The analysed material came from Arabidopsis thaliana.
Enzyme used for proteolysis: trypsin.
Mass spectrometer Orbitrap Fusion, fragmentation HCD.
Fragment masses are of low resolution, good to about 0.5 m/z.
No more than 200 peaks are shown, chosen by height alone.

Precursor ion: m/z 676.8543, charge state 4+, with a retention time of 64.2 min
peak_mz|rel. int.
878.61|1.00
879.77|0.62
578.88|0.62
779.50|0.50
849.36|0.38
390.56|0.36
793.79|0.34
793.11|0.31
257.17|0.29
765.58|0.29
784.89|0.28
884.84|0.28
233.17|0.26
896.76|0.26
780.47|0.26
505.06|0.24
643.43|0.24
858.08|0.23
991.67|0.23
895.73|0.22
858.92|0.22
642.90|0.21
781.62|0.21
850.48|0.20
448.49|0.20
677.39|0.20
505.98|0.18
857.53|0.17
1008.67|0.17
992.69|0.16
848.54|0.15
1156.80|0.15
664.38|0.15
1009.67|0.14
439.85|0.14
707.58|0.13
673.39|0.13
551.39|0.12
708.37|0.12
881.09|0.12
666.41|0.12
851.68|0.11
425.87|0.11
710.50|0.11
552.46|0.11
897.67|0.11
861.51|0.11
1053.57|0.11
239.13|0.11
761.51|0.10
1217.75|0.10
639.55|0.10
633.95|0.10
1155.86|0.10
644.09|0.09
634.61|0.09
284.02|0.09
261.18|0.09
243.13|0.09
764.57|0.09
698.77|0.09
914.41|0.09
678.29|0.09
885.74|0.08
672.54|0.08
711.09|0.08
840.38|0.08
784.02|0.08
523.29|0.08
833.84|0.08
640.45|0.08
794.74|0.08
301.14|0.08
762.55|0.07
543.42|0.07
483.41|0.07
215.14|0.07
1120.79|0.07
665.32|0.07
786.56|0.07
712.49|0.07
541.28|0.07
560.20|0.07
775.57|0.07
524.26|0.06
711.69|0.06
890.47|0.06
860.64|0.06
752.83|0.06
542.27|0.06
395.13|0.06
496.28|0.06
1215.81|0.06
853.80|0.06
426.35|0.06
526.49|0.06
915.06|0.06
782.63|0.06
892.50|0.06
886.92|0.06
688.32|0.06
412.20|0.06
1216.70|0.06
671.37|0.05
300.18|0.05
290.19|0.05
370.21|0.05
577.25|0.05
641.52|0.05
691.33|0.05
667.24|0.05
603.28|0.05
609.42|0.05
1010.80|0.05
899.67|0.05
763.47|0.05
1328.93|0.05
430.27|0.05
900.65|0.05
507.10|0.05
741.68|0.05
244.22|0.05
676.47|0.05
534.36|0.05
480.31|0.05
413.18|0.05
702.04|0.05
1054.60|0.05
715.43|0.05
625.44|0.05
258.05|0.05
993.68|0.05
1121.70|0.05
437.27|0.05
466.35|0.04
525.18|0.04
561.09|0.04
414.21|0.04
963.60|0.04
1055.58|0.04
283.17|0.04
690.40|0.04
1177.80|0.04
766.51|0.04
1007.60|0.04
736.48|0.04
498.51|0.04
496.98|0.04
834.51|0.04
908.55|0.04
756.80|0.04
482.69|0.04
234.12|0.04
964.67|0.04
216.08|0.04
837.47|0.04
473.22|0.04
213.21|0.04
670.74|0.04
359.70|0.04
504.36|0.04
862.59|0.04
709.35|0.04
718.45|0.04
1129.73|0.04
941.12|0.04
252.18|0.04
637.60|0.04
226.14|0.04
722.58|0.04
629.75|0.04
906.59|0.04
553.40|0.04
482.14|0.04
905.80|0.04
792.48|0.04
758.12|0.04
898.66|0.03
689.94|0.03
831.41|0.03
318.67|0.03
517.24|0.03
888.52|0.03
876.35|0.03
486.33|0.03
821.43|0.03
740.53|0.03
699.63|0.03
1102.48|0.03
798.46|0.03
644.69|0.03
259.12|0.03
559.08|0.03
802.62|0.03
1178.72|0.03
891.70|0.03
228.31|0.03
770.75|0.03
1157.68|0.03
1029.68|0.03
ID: not identified
Measured neutral mass: 2703.388 Da